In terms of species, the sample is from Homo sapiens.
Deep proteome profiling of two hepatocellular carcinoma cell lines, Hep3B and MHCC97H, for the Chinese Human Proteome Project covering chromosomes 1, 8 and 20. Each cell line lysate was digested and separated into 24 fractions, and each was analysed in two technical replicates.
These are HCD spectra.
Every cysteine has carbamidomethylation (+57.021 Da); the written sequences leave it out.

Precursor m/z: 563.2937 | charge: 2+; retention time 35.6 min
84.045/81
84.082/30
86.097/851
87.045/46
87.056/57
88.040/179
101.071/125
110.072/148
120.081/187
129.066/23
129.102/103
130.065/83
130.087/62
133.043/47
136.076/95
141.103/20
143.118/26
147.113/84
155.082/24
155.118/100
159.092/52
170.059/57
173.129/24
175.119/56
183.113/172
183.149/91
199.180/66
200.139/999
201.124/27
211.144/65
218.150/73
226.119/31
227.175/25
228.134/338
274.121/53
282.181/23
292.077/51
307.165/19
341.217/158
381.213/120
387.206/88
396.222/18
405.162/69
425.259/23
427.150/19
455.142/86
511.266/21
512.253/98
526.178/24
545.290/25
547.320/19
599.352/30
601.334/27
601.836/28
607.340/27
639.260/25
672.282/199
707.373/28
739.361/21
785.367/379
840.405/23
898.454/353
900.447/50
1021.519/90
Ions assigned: a2 = 200.139 | L/I immonium = 86.097 | y6 = 785.367 | y7 = 898.454 | b2 = 228.134 | y5 = 672.282 | b3 = 341.217 | y3 = 381.213 | y1-H2O = 129.102 | y4 = 512.253 | Y immonium = 136.076 | int(LLC) = 387.206 | int(CMY) = 455.142 | y1 = 147.113 | y2 = 218.150 | int(LCM) = 405.162 | int(LL-CO) = 199.180 | y1-NH3 = 130.087 | a1 = 87.056 | int(LC) = 274.121 | int(CM) = 292.077 | C(cam) immonium = 133.043 | K-NH3 immonium = 84.082 | y2-NH3 = 201.124 | int(LL) = 227.175 | int(CMYA) = 526.178
Suggested sequence: NLLLCMYAK (99%)
Mods: only the fixed ones
Formula: C50H84N12O13S2
Calculated monoisotopic mass: 1124.5722 Da
Intensity explained: 68%
Bonds covered: 7 of 8
Organism: Homo sapiens
Measured neutral mass: 1124.573 Da
Order not shown by the fragments: N1-L2